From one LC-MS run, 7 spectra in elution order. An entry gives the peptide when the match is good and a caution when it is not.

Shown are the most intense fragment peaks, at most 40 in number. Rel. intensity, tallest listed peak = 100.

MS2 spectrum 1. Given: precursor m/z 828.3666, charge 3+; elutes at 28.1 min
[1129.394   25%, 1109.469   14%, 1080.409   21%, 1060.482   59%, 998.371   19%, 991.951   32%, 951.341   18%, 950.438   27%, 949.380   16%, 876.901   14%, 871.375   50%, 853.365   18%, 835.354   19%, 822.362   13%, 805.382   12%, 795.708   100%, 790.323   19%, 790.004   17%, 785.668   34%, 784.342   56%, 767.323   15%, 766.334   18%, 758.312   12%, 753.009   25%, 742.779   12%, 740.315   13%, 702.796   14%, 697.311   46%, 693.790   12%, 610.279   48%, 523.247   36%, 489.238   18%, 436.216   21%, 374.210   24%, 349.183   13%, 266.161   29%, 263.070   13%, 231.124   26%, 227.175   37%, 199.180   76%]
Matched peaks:
* 231.12 = y5^2
* 805.38 = y8
* 876.90 = y17^2
* 950.44 = y18^2
* 1109.47 = y20^2
* 785.67 = y21^3
* 266.16 = b2
* 991.95 = y19-98^2
* 1060.48 = y20-98^2
* 795.71 = precursor-98^3
* 822.36 = precursor-18^3
Proposed peptide: KHHT[+79.9663]FSFRPSSGNDQSEAGSAR (0.80)

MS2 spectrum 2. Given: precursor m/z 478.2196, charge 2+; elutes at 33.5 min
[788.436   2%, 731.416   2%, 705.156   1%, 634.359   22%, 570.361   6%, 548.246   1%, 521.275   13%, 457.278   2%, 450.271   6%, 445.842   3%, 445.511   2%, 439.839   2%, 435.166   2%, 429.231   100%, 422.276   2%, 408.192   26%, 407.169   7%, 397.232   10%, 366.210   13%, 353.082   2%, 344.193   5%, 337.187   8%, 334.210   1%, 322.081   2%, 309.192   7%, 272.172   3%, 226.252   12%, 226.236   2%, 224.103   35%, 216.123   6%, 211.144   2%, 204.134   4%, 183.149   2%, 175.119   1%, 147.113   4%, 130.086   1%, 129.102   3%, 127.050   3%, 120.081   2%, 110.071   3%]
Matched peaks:
* 147.11 = y1
* 204.13 = y2
* 408.19 = y4
* 521.28 = y5
* 634.36 = y6
* 731.42 = y7
* 366.21 = y7^2
* 788.44 = y8
* 322.08 = b3
* 435.17 = b4
* 548.25 = b5
* 129.10 = y1-18
* 130.09 = y1-17
* 344.19 = y4-64
* 457.28 = y5-64
* 570.36 = y6-64
* 334.21 = y7-64^2
* 127.05 = b2-98
* 224.10 = b3-98
* 337.19 = b4-98
* 450.27 = b5-98
* 407.17 = a4
* 429.23 = precursor-98^2
* 183.15 = int(PL-28)
* 211.14 = int(PL)
Proposed peptide: S[+79.9663]GPLIGM[+15.9949]GK (0.99)

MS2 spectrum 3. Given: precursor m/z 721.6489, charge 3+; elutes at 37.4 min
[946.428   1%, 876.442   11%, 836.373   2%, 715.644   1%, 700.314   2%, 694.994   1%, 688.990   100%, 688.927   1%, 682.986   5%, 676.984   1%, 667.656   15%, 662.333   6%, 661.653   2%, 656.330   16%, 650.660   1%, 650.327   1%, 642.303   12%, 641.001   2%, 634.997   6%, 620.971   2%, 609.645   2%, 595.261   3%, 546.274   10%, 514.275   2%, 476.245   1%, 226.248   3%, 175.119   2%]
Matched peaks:
* 175.12 = y1
* 876.44 = y8
* 836.37 = y14^2
* 642.30 = y16^3
* 595.26 = b10-98^2
* 688.99 = precursor-98^3
* 700.31 = precursor-64^3
* 715.64 = precursor-18^3
Proposed peptide: AS[+79.9663]PRPM[+15.9949]VERS[+79.9663]PSSTSLER (0.60)

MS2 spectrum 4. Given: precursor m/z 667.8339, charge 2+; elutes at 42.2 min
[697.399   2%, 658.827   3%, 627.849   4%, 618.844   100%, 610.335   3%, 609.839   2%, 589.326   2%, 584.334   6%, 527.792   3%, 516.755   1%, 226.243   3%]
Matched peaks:
* 697.40 = y7
* 527.79 = y11^2
* 584.33 = y12^2
* 618.84 = precursor-98^2
* 658.83 = precursor-18^2
Proposed peptide: S[+79.9663]LGGSRPGLPTGR (0.90)

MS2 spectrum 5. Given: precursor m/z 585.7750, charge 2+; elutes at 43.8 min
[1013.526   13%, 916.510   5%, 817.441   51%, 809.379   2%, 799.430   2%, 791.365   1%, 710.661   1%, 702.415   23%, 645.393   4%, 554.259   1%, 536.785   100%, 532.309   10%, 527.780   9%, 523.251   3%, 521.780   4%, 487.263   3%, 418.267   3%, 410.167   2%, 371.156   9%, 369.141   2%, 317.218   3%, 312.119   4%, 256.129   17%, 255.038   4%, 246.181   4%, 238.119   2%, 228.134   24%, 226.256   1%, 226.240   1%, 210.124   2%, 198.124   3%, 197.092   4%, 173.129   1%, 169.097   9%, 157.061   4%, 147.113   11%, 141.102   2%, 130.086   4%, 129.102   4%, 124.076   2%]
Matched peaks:
* 147.11 = y1
* 246.18 = y2
* 317.22 = y3
* 418.27 = y4
* 532.31 = y5
* 645.39 = y6
* 702.42 = y7
* 817.44 = y8
* 916.51 = y9
* 255.04 = b2
* 129.10 = y1-18
* 130.09 = y1-17
* 799.43 = y8-18
* 157.06 = b2-98
* 256.13 = b3-98
* 371.16 = b4-98
* 536.79 = precursor-98^2
* 228.13 = int(LN)
Proposed peptide: S[+79.9663]SVDGLNTAVK (0.55); else SS[+79.9663]VDGLNTAVK (0.45)
These differ only in where the modification sits.

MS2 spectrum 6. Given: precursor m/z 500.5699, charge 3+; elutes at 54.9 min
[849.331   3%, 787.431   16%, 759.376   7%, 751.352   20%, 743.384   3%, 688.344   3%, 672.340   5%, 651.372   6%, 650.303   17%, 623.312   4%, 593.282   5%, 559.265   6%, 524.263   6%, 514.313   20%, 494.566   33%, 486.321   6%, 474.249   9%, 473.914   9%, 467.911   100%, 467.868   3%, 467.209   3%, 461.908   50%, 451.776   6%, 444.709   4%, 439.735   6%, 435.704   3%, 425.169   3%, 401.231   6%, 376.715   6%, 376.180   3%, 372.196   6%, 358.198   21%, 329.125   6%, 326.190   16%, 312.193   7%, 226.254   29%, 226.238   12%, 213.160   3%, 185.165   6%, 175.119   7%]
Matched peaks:
* 175.12 = y1
* 524.26 = y3
* 849.33 = y6
* 425.17 = y6^2
* 401.23 = b3
* 514.31 = b4
* 651.37 = b5
* 326.19 = b5^2
* 376.72 = b6^2
* 593.28 = y4-98
* 650.30 = y5-98
* 751.35 = y6-98
* 376.18 = y6-98^2
* 444.71 = y7-98^2
* 623.31 = y10-98^2
* 439.74 = b8-98^2
* 486.32 = a4
* 467.91 = precursor-98^3
* 494.57 = precursor-18^3
Proposed peptide: RPFLHTGS[+79.9663]WYR (0.50); else RPFIHTGS[+79.9663]WYR (0.50)
Leucine and isoleucine cannot be told apart here.

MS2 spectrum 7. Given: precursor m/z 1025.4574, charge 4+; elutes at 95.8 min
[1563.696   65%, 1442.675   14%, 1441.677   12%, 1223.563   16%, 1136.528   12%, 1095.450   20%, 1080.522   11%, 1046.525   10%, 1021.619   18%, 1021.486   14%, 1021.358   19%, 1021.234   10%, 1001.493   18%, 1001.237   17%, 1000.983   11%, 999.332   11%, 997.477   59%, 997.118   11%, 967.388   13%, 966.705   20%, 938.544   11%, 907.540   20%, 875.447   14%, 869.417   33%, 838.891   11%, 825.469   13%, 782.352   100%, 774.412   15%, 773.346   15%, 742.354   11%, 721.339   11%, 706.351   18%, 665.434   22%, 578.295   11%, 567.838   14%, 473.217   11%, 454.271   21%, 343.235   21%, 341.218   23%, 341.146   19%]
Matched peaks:
* 343.24 = y3
* 875.45 = y9
* 1136.53 = y12
* 1223.56 = y13
* 1563.70 = y17
* 782.35 = y17^2
* 838.89 = y18^2
* 967.39 = b8
* 1095.45 = b9
* 454.27 = y4-18
* 773.35 = y17-18^2
* 578.30 = b6-98
* 706.35 = b7-98
* 869.42 = b8-98
* 997.48 = b9-98
* 341.15 = int(PGGE)
* 473.22 = int(LNMN)
* 742.35 = int(PPQQYQ)
Proposed peptide: SVS[+79.9663]PPQQYQPNSAGENSVLNMNLPGGESGGM[+15.9949]TGTGSEPVK (0.60); else S[+79.9663]VSPPQQYQPNSAGENSVLNMNLPGGESGGM[+15.9949]TGTGSEPVK (0.30)
These differ only in where the modification sits.

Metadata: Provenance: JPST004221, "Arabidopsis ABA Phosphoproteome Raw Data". Sample organism: Arabidopsis thaliana. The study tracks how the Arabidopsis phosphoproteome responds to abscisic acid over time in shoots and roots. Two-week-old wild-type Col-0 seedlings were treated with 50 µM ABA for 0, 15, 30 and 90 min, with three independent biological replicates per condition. Experimental condition: strain: Col-0; genotype: wild type; material: shoot; treatment: abscisic acid (ABA); dose: 50 µM; time: 90 min; extract: phosphopeptide enrichment (HAMMOC). Protease used: trypsin. Fragmentation: HCD; instrument: Q Exactive.